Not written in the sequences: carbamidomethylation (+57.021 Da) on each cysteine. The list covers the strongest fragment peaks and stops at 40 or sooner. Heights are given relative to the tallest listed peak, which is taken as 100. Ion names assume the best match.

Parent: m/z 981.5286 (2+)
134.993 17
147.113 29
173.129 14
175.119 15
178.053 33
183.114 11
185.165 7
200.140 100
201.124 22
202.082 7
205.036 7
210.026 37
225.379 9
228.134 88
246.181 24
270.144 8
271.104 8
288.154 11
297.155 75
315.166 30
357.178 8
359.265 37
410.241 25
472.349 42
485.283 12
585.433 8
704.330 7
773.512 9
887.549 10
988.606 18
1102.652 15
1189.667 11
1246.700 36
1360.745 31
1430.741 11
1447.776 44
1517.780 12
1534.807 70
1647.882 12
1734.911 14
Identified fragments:
- 147.113: y1
- 173.129: internal-IS-CO
- 183.114: internal-IS-H2O
- 200.140: a2
- 201.124: internal-IS
- 202.082: internal-SN
- 228.134: b2
- 246.181: y2
- 270.144: internal-SLS-H2O
- 288.154: internal-SLS
- 297.155: b3-H2O
- 315.166: b3
- 359.265: y3
- 410.241: b4-H2O
- 472.349: y4
- 585.433: y5
- 773.512: y7
- 887.549: y8
- 988.606: y9
- 1102.652: y10
- 1246.700: y12
- 1360.745: y13
- 1430.741: y14-NH3
- 1447.776: y14
- 1517.780: y15-NH3
- 1534.807: y15
- 1647.882: y16
- 1734.911: y17
Peptide: NISLSSNGSNTNSTIILVK (confidence 99%)
Share of listed intensity explained: 83%; Backbone bonds with an ion: 15 of 18; Organism: Saccharomyces cerevisiae

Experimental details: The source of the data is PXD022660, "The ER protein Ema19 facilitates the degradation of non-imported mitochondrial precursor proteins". Species in the dataset: Chlamydomonas reinhardtii and Saccharomyces cerevisiae. Sample details: material: cell lysate; medium: full medium with 2% glucose; extract: GFP-Trap co-immunoprecipitation, on-bead tryptic digest. Digestion protease: trypsin. The measurements were made on Q Exactive HF. Charge deconvolution was applied to those fragments whose charge was readable.